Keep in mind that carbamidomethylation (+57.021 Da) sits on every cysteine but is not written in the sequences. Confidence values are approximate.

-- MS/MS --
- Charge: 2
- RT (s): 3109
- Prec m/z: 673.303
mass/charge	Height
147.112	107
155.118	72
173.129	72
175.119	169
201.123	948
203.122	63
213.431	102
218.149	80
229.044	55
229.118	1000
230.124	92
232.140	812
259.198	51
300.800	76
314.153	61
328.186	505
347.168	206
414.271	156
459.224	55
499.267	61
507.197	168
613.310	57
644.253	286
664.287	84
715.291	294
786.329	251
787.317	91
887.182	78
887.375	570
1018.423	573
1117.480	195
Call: DIVMTAAHCN[+0.9840]GR
Estimated probability: 0.99
Mods: deamidation on N10 | Molecular formula: C53H88N18O19S2 | Calculated monoisotopic mass: 1344.5915 Da | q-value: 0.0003 | Precursor neutral mass: 1344.591 Da | Order taken from the database: D1-I2
Identified fragments:
175.119,y1
201.123,a2
229.118,b2
232.140,y2
328.186,b3
347.168,y3
459.224,b4
507.197,y4
613.310,b6-H2O
644.253,y5
664.287,parent-H2O^2
715.291,y6
786.329,y7
887.375,y8
1018.423,y9
1117.480,y10

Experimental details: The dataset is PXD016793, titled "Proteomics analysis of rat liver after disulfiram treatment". The sample analysed here came from Rattus norvegicus. The sample: strain: Sprague-Dawley; material: liver; treatment: none (standard diet alone); dose: 0 mg/kg body weight; medium: standard diet; time: 12 weeks. The sample was digested using trypsin. Spectra from Q Exactive, fragmentation method HCD.